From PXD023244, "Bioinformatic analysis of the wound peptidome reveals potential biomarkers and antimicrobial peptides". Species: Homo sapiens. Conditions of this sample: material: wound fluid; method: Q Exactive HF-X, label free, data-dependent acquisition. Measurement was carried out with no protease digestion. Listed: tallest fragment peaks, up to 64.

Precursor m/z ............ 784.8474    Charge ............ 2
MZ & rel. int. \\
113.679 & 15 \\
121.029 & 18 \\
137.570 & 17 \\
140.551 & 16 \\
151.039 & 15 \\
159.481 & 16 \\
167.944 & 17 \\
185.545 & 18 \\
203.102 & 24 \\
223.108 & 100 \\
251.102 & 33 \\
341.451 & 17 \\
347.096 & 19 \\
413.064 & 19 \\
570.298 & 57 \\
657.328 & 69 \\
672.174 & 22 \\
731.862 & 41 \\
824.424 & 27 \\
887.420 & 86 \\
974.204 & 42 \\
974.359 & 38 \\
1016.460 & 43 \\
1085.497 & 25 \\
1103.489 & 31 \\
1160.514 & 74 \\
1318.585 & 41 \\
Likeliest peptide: SYGTGSETESPRNPS
Confidence: 99%
Molecular formula: C63H97N19O28
Precursor error: +3.3 ppm
Explained intensity: 59%
Bond coverage: 8 of 14
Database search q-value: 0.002
Species: Homo sapiens
Order taken from the database: S1-Y2, G3-T4, T8-E9, P11-N13, P14-S15
Fragment annotation: y2 (203.10), a2 (223.11), b2 (251.10), y5 (570.30), y6 (657.33), y8 (887.42), y9 (1016.46), y10 (1103.49), y11 (1160.51), y13 (1318.59)